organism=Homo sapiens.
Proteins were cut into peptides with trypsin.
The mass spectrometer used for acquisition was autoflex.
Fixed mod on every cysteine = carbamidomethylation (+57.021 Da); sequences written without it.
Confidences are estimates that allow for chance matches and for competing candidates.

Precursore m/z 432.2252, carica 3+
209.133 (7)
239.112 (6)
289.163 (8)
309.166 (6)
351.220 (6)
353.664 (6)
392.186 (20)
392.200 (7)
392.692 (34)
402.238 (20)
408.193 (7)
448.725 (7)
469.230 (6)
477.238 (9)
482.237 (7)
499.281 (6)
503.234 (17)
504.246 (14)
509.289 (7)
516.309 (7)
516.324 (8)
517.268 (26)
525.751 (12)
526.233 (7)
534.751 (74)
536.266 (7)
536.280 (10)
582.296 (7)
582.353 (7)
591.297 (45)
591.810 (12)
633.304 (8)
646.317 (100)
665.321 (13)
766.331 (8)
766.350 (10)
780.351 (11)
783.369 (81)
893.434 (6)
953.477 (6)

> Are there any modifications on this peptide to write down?
None.

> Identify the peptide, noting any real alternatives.
LLDGLHEDLNR
Confidence: confident, 99%
Close rivals: none close

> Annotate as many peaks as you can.
289.16 → y2
392.19 → y6++
402.24 → y3
448.73 → y7++
477.24 → y8++
517.27 → y4
525.75 → y9-H2O++
526.23 → y9-NH3++
534.75 → y9++
582.30 → y10-H2O++
591.30 → y10++
646.32 → y5
766.35 → y6-NH3
783.37 → y6
893.43 → b8
953.48 → y8

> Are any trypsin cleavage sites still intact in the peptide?
Count: 0.

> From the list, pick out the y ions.
y2, y3, y4, y5, y6, y7, y8, y9 and y10.